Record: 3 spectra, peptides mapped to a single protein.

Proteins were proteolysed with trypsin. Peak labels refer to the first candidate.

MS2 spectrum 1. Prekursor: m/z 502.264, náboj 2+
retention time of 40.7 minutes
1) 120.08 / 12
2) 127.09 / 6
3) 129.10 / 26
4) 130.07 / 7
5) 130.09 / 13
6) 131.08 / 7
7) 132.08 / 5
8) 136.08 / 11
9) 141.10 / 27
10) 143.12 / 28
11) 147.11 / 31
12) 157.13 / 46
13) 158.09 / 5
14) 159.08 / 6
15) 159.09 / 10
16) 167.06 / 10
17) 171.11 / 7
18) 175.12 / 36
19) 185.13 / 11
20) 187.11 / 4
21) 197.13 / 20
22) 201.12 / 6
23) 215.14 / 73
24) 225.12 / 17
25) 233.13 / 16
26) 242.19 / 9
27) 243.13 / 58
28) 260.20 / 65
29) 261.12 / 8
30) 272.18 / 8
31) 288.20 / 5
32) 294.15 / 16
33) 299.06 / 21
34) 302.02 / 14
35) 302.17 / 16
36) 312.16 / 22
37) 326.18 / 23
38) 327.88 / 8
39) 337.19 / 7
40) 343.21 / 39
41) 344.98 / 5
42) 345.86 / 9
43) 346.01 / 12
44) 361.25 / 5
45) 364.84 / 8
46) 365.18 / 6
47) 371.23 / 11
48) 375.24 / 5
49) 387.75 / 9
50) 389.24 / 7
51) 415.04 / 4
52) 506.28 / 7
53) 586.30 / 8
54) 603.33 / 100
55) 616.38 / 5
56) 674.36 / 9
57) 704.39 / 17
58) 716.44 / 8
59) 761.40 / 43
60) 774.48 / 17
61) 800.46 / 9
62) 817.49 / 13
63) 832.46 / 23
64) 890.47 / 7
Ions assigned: 175.12 (y1 +R), 343.21 (y3 +PA), 506.28 (y4 +Y), 603.33 (y5 +P), 302.17 (y5++), 674.36 (y6 +A), 761.40 (y7 +S), 243.13 (b2 +EL), 158.09 (y1-NH3), 326.18 (y3-NH3), 586.30 (y5-NH3), 225.12 (b2-H2O), 312.16 (b3-H2O), 215.14 (a2), 131.08 (int SA-CO), 159.08 (int SA), 201.12 (int LS), 233.13 (int PY-CO), 261.12 (int PY), 136.08 (Y immonium)
Best candidate: ELSAPYPAR
Match probability: 99%

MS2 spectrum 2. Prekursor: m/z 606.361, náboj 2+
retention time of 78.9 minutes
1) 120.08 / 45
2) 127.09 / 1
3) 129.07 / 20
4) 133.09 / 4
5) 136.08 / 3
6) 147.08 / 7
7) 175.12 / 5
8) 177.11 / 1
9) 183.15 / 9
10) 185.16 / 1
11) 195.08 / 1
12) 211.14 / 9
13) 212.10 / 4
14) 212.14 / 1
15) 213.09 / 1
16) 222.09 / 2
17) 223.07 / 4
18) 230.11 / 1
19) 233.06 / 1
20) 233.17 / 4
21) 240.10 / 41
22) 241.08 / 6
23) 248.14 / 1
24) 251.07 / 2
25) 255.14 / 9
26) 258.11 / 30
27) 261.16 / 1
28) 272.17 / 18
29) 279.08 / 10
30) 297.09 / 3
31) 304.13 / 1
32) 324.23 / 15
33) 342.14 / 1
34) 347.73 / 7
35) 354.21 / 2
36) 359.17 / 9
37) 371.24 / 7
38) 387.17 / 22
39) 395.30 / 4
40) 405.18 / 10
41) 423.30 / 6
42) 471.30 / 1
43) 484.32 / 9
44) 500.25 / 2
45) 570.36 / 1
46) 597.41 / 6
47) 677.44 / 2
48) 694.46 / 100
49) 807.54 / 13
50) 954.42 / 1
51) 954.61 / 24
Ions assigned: 175.12 (y1 +R), 272.17 (y2 +P), 371.24 (y3 +V), 484.32 (y4 +L), 597.41 (y5 +L), 694.46 (y6 +P), 347.73 (y6++), 807.54 (y7 +L), 954.61 (y8 +F), 258.11 (b2 +EQ), 405.18 (b3 +F), 255.14 (y2-NH3), 354.21 (y3-NH3), 677.44 (y6-NH3), 240.10 (b2-H2O), 241.08 (b2-NH3), 387.17 (b3-H2O), 500.25 (b4-H2O), 230.11 (a2), 183.15 (int LP-CO), 211.14 (int LP), 233.17 (int FL-CO), 261.16 (int FL), 324.23 (int LPL), 423.30 (int PLLV), 471.30 (int FLPL), 120.08 (F immonium)
Best candidate: EQFLPLLVPR
Match probability: 99%

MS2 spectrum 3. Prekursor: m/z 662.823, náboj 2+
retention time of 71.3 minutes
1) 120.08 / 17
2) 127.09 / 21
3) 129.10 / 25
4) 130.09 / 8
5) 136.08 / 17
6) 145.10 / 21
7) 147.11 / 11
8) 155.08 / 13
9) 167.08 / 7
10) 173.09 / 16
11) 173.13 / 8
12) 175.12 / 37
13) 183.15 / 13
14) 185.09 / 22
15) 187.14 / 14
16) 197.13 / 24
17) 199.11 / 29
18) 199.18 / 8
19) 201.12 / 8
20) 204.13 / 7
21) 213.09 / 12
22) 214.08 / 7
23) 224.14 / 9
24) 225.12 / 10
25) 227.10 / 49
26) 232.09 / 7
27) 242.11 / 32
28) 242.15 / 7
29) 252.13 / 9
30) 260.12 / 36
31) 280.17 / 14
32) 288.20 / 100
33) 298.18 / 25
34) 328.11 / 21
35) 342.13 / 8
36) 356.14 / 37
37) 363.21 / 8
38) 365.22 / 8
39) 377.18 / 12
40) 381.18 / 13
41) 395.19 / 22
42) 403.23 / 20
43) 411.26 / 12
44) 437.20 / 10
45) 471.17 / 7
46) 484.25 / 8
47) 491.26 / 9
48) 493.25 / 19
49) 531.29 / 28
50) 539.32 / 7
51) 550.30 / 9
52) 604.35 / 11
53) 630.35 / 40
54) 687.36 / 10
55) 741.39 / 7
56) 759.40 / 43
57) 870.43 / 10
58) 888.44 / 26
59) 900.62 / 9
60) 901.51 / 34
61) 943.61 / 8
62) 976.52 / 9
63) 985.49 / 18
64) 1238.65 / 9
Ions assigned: 175.12 (y1 +R), 288.20 (y2 +L), 403.23 (y3 +D), 531.29 (y4 +Q), 630.35 (y5 +V), 759.40 (y6 +E), 888.44 (y7 +E), 985.49 (y8 +P), 493.25 (y8++), 225.12 (b2 +[-17.0265]-QI), 437.20 (b4 +DP), 741.39 (y6-H2O), 870.43 (y7-H2O), 484.25 (y8-H2O++), 197.13 (a2), 342.13 (int DPE), 356.14 (int PEE), 471.17 (int DPEE)
Best candidate: [-17.0265]-QIDPEEVQDLR
Match probability: 99%

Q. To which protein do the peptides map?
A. TOG domain-containing protein (PTSG_07596, F2UH81, Salpingoeca rosetta).

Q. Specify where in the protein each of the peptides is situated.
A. QIDPEEVQDLR (138-148), EQFLPLLVPR (285-294), ELSAPYPAR (550-558).

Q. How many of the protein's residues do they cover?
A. Residue count: 30 covered of 664 total (5%).